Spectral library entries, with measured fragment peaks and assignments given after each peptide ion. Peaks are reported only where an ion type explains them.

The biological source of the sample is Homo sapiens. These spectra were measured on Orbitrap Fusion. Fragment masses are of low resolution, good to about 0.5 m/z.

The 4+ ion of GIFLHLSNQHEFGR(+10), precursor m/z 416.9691
	143.09, Intensität 100 a2
	185.10, Intensität 16 y1
	242.13, Intensität 9 y2
	290.18, Intensität 7 a3
	328.23, Intensität 14 y5 2+
	383.38, Intensität 11 b10 3+ or y6-H2O 2+
	389.21, Intensität 36 y3
	449.43, Intensität 7 y7 2+
	492.62, Intensität 10 y8 2+
	500.24, Intensität 9 y4-H2O
	518.27, Intensität 39 y4
	519.19, Intensität 9 y4 13C
	549.38, Intensität 10 y9 2+
	655.27, Intensität 23 y5
	897.43, Intensität 7 y7
	984.37, Intensität 24 y8
	985.43, Intensität 10 y8 13C
	1097.45, Intensität 11 y9
Est. probability: 0.99